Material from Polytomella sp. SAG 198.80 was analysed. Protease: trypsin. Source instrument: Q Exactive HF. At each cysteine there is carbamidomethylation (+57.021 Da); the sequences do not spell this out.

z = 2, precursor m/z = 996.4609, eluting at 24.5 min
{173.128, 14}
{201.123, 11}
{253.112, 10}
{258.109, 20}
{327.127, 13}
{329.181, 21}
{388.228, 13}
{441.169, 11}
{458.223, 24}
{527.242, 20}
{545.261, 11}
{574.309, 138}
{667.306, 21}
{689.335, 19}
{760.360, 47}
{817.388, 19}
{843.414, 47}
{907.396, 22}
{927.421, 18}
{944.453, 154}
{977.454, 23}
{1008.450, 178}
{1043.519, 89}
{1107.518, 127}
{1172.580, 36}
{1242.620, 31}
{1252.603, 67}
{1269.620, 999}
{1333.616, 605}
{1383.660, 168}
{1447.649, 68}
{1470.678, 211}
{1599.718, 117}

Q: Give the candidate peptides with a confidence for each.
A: {"SLQESNPEVTM[+15.9949]ADWVNR": "very high"}

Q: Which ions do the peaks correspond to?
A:
mz,ion
388.23,y3 +VNR
574.31,y4 +W
689.34,y5 +D
760.36,y6 +A
907.40,y7 +M[+15.9949]
1008.45,y8 +T
1107.52,y9 +V
1333.62,y11 +PE
667.31,y11^2
1447.65,y12 +N
201.12,b2 +SL
329.18,b3 +Q
458.22,b4 +E
545.26,b5 +S
944.45,y8-CH4SO
1043.52,y9-CH4SO
1269.62,y11-CH4SO
1383.66,y12-CH4SO
527.24,b5-H2O
173.13,a2